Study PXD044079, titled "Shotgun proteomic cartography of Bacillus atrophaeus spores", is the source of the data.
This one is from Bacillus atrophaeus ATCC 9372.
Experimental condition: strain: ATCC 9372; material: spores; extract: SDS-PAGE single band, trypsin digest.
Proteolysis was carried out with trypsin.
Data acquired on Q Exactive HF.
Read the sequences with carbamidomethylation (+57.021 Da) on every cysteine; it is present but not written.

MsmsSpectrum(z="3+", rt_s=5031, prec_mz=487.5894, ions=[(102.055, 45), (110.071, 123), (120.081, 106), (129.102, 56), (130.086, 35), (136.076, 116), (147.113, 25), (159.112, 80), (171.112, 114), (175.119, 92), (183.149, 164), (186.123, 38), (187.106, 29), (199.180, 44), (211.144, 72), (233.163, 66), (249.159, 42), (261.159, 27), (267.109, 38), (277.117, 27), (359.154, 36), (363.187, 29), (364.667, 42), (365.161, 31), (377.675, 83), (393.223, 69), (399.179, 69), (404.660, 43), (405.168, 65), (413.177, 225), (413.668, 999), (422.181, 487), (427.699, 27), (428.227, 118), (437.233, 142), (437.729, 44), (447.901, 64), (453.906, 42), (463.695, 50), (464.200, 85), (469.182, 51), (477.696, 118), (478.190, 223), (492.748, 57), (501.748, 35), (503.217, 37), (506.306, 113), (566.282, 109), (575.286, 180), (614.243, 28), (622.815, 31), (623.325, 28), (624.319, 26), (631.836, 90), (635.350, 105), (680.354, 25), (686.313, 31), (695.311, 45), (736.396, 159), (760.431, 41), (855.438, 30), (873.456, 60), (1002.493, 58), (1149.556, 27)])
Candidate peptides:
1) TPIFEHTELFAR - almost certain, 99%
Modified residues: none | Monoisotopic mass: 1459.7460 Da | Precursor mass error: +0.3 ppm | Bond coverage: 10 of 11 | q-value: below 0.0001 | Precursor neutral mass: 1459.746 Da | Order not fixed by the main ion series: F10-A11
Peak labels: 102.055 (immonium E), 110.071 (immonium H), 120.081 (immonium F), 171.112 (a2), 175.119 (y1), 363.187 (b6^2+), 393.223 (y3), 428.227 (y7-H2O^2+), 437.233 (y7^2+), 453.906 (y11^3+), 492.748 (y8-H2O^2+), 501.748 (y8^2+), 506.306 (y4), 566.282 (y9-H2O^2+), 575.286 (y9^2+), 622.815 (y10-H2O^2+), 623.325 (y10-NH3^2+), 631.836 (y10^2+), 635.350 (y5), 680.354 (y11^2+), 736.396 (y6), 855.438 (y7-H2O), 873.456 (y7), 1002.493 (y8), 1149.556 (y9)